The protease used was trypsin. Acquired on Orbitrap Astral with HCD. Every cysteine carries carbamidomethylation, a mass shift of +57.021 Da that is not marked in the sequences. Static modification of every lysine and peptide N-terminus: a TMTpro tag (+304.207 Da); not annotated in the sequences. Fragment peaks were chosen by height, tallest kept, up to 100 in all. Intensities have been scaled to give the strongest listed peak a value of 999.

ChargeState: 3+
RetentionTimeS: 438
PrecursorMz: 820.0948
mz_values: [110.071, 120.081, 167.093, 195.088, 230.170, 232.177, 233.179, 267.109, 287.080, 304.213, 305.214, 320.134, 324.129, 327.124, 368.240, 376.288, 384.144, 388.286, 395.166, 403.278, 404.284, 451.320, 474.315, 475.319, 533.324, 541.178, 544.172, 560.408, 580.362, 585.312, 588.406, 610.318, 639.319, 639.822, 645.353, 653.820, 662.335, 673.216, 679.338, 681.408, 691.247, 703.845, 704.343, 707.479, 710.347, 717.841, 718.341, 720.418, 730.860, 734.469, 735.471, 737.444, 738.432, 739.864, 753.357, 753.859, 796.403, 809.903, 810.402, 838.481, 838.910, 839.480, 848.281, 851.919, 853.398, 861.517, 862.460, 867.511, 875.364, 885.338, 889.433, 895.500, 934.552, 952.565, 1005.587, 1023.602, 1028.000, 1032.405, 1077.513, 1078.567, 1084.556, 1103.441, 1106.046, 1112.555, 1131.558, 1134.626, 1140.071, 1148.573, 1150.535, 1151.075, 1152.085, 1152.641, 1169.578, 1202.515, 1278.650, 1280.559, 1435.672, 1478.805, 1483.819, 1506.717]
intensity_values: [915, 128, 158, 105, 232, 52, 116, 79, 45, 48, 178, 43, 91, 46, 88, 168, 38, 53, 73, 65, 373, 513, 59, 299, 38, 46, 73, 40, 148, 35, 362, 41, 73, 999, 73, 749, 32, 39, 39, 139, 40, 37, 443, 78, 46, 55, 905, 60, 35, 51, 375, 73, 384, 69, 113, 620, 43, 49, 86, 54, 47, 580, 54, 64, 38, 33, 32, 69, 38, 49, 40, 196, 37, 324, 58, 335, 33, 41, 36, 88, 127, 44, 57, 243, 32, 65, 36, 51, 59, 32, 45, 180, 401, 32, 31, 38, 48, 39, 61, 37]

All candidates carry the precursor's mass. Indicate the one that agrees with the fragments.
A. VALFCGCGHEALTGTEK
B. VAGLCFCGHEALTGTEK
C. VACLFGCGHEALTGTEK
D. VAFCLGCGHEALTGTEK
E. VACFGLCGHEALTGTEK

The answer is A, VALFCGCGHEALTGTEK.

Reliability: near certain
Peak identities:
immonium H	110.071
immonium F	120.081
int. GH-CO	167.093
int. GH	195.088
int. HE	267.109
cleaved tag	305.214
int. GHE	324.129
a1+	376.288
int. GHEA	395.166
b1+	404.284
y1+	451.320
b2+	475.319
a3+	560.408
y2+	580.362
b3+	588.406
y9++	645.353
b9++	653.820
y3+	681.408
a4+	707.479
b10++	718.341
y4-H2O+	720.418
b4+	735.471
y4+	738.432
b11++	753.859
b12++	810.402
y5+	839.480
b13-H2O++	851.919
y13-H2O++	853.398
a5+	867.511
b14++	889.433
b5+	895.500
y6-H2O+	934.552
y6+	952.565
y7-H2O+	1005.587
y7+	1023.602
y16++	1028.000
a7+	1084.556
b7+	1112.555
y8-H2O+	1134.626
y8+	1152.641
b8+	1169.578
b10+	1435.672
b11+	1506.717